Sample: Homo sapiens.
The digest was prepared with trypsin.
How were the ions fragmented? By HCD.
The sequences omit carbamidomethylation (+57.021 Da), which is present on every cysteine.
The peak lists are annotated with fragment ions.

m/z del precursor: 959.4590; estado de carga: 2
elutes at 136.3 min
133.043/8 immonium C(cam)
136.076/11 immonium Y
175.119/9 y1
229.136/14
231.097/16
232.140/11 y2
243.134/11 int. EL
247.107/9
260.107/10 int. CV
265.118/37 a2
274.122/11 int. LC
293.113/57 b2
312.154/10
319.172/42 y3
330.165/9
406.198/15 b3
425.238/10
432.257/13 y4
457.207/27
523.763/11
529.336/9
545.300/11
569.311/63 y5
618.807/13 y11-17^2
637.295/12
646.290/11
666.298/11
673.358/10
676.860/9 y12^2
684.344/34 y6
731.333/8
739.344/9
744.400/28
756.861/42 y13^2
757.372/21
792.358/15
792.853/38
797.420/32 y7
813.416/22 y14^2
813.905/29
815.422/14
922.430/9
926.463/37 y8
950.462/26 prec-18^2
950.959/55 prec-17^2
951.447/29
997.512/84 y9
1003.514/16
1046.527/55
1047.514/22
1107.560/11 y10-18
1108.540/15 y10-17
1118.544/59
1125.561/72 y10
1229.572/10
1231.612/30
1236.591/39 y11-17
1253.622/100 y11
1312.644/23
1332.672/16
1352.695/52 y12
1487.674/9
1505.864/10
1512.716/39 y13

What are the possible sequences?
EYLCVQQAELDHLSGR
ID confidence: confident, 99%
Could also be: -

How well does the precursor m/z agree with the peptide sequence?
With a calculated m/z of 959.4598, the error comes to -0.8 ppm.

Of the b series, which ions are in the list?
b2 and b3.